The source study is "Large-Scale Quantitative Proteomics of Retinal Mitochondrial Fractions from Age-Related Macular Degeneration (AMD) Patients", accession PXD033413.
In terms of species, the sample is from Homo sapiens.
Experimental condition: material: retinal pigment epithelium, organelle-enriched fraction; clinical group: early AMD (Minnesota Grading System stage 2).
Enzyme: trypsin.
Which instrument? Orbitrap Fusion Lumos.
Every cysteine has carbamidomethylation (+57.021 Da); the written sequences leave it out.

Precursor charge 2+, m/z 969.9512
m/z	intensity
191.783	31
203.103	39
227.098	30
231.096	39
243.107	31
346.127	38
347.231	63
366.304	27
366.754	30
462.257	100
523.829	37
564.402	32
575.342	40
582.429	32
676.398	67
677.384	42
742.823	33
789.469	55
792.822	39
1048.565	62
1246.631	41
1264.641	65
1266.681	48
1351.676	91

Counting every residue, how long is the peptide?
17 amino acid residues.

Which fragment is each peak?
347.231 y3 +SLK | 462.257 y4 +D | 575.342 y5 +I | 676.398 y6 +T | 789.469 y7 +L | 1048.565 y9 +MQ | 1264.641 y11 +SE | 1351.676 y12 +S | 231.096 b2 +TE | 346.127 b3 +D | 1246.631 y11-18 | 203.103 a2 | 243.107 int NQ

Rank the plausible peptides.
TEDNQSSEMQLTIDSLK (near certain)

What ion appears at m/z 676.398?
The ion y6 gives the peak at m/z 676.398; it corresponds to the last 6 residues (TIDSLK), charge 1+.

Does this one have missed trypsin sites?
It has none.

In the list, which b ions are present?
b2 and b3.

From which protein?
Soluble lamin-associated protein of 75 kDa (FAM169A, Q9Y6X4), residues 293 to 309.